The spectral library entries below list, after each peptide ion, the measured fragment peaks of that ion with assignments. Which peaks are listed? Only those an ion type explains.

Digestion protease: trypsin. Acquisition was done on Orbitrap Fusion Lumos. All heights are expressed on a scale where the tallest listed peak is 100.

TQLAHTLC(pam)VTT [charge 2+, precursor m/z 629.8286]
m=120.066;h=44 <y1>,
m=173.129;h=13 <int VT-CO>,
m=183.114;h=4 <int VT-H2O>,
m=201.124;h=26 <int VT>,
m=202.121;h=8 <a2>,
m=203.103;h=77 <y2-H2O>,
m=209.104;h=5 <int AH>,
m=212.104;h=5 <b2-H2O>,
m=221.114;h=100 <y2>,
m=230.115;h=100 <b2>,
m=239.115;h=10 <int HT>,
m=246.128;h=22 <int C(pam)V-CO>,
m=274.123;h=12 <int C(pam)V>,
m=302.172;h=5 <y3-H2O>,
m=310.153;h=8 <int AHT>,
m=322.189;h=5 <int LAH>,
m=326.677;h=6 <b6++>,
m=343.199;h=20 <b3>,
m=352.198;h=5 <int HTL>,
m=357.161;h=6 <int C(pam)VT-H2O>,
m=375.172;h=12 <int C(pam)VT>,
m=414.237;h=9 <b4>,
m=423.237;h=19 <int LAHT>,
m=470.243;h=12 <b8++>,
m=523.302;h=12 <a5>,
m=526.248;h=7 <int HTLC(pam)>,
m=533.285;h=4 <b5-H2O>,
m=551.295;h=30 <b5>,
m=570.301;h=5 <b10++>,
m=589.302;h=5 <y5-H2O>,
m=624.350;h=8 <a6>,
m=634.333;h=22 <b6-H2O>,
m=652.344;h=52 <b6>,
m=737.432;h=10 <a7>,
m=747.417;h=45 <b7-H2O>,
m=765.428;h=64 <b7>,
m=911.480;h=24 <a8>,
m=921.463;h=13 <b8-H2O>,
m=922.455;h=9 <b8-NH3>,
m=939.474;h=75 <b8>,
m=1010.545;h=6 <a9>,
m=1020.532;h=9 <b9-H2O>,
m=1029.548;h=6 <y9>,
m=1038.541;h=24 <b9>,
m=1121.583;h=7 <b10-H2O>
Certainty: 99%

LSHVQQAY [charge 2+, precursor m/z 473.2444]
m=136.076;h=59 <immonium Y>,
m=182.082;h=100 <y1>,
m=253.119;h=20 <y2>,
m=283.161;h=7 <b5++>,
m=320.174;h=8 <b3-H2O>,
m=324.169;h=9 <int SHV>,
m=338.184;h=45 <b3>,
m=338.676;h=11 <b6-NH3++>,
m=347.187;h=10 <b6++>,
m=409.259;h=8 <a4>,
m=437.253;h=29 <b4>,
m=452.227;h=10 <int SHVQ>,
m=565.312;h=40 <b5>,
m=693.370;h=29 <b6>,
m=747.386;h=5 <b7-NH3>,
m=764.405;h=8 <b7>
Certainty: 95%

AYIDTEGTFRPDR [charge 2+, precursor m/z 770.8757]
m=136.076;h=27 <immonium Y>,
m=157.109;h=2 <y1-H2O>,
m=158.093;h=2 <y1-NH3>,
m=175.120;h=66 <y1>,
m=203.104;h=3 <int TE-CO>,
m=207.114;h=61 <a2>,
m=217.083;h=2 <int DT>,
m=229.119;h=6 <int ID>,
m=231.098;h=3 <int TE>,
m=235.109;h=49 <b2>,
m=249.161;h=7 <int YI-CO>,
m=273.121;h=2 <y2-NH3>,
m=277.156;h=3 <int YI>,
m=288.122;h=2 <int TEG>,
m=312.157;h=3 <int IDT-H2O>,
m=330.170;h=3 <int IDT>,
m=348.194;h=5 <b3>,
m=369.190;h=3 <y3-H2O>,
m=370.175;h=5 <y3-NH3>,
m=387.202;h=32 <y3>,
m=392.184;h=5 <int YID>,
m=424.725;h=35 <y7++>,
m=463.222;h=5 <b4>,
m=489.247;h=4 <y8++>,
m=526.277;h=4 <y4-NH3>,
m=530.766;h=6 <y9-H2O++>,
m=539.771;h=100 <y9++>,
m=564.272;h=2 <b5>,
m=588.773;h=3 <y10-NH3++>,
m=597.284;h=9 <y10++>,
m=644.821;h=2 <y11-H2O++>,
m=645.321;h=2 <y11-NH3++>,
m=653.827;h=17 <y11++>,
m=673.346;h=7 <y5-NH3>,
m=735.360;h=10 <y12++>,
m=761.873;h=20 <precursor-H2O++>,
m=774.396;h=5 <y6-NH3>,
m=830.430;h=6 <y7-H2O>,
m=831.417;h=25 <y7-NH3>,
m=848.442;h=7 <y7>,
m=959.471;h=3 <y8-H2O>,
m=960.459;h=13 <y8-NH3>,
m=977.481;h=3 <y8>,
m=1060.524;h=5 <y9-H2O>,
m=1061.508;h=18 <y9-NH3>,
m=1078.531;h=4 <y9>,
m=1154.552;h=11 <b10>,
m=1175.548;h=7 <y10-H2O>,
m=1176.535;h=35 <y10-NH3>,
m=1193.559;h=7 <y10>,
m=1288.634;h=3 <y11-H2O>,
m=1289.618;h=15 <y11-NH3>,
m=1306.635;h=3 <y11>,
m=1366.631;h=35 <b12>
Certainty: 99%

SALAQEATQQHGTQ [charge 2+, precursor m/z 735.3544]
m=131.082;h=17 <a2>,
m=147.077;h=14 <y1>,
m=157.134;h=8 <int AL-CO>,
m=159.077;h=37 <b2>,
m=185.129;h=18 <int AL>,
m=200.103;h=19 <int AQ>,
m=230.116;h=10 <y2-H2O>,
m=254.151;h=10 <b3-H2O>,
m=258.109;h=12 <int QE>,
m=272.161;h=100 <b3>,
m=313.189;h=11 <int LAQ>,
m=329.146;h=21 <int AQE>,
m=343.200;h=38 <b4>,
m=442.206;h=48 <y4>,
m=552.252;h=13 <y5-H2O>,
m=553.237;h=15 <y5-NH3>,
m=555.259;h=13 <y10-H2O++>,
m=570.265;h=18 <y5>,
m=600.298;h=11 <b6>,
m=681.302;h=17 <y6-NH3>,
m=698.324;h=11 <y6>,
m=799.372;h=46 <y7>,
m=870.406;h=71 <y8>,
m=981.440;h=26 <y9-H2O>,
m=999.449;h=76 <y9>,
m=1109.492;h=13 <y10-H2O>,
m=1110.483;h=35 <y10-NH3>,
m=1127.515;h=27 <y10>,
m=1198.548;h=46 <y11>
Certainty: 99%